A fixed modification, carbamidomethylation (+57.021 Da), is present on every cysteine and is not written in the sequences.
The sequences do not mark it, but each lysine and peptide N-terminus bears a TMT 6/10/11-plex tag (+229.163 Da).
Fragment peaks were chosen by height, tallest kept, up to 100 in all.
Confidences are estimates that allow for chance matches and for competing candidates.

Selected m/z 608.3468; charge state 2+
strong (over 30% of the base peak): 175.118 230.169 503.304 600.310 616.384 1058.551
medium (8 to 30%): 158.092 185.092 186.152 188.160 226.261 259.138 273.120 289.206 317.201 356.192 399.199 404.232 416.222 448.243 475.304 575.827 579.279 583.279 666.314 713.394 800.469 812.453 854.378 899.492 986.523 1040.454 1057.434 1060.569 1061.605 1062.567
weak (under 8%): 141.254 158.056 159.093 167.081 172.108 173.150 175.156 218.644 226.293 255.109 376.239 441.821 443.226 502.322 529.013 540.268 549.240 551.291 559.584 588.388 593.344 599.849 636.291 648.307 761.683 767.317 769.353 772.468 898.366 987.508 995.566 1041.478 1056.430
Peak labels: 175.118 [y1 +R] | 416.222 [y4 +PSG] | 600.310 [y6 +PS] | 713.394 [y7 +L] | 812.453 [y8 +V] | 899.492 [y9 +S] | 317.201 [b1 +S] | 404.232 [b2 +S] | 503.304 [b3 +V] | 616.384 [b4 +L] | 800.469 [b6 +PS] | 158.092 [y1-NH3] | 399.199 [y4-NH3] | 583.279 [y6-NH3] | 289.206 [a1] | 376.239 [a2] | 475.304 [a3] | 588.388 [a4] | 167.081 [int PS-H2O] | 185.092 [int PS] | 230.169 [whole tag]
Interpretation: SSVLPSPSGR, probability 99%
Modifications: only the fixed ones; Formula: C49[13C]4H91N14[15N]O17; Calculated mass: 1214.6822 Da; Precursor error: -2.6 ppm; Bonds covered: 6 of 9; From protein: Nuclear pore complex protein Nup214 (NUP214, P35658); Stretches of unproven order: P5-S6, P7-G9

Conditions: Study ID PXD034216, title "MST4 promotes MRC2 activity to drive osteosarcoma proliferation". The sample under study is from Homo sapiens. Sample details: strain: SaOS-2; material: osteosarcoma cells; tmt mix: MST4 overexpression and empty vector control, three replicates each. The proteins had been digested by trypsin. Run on Orbitrap Fusion, fragmented with HCD.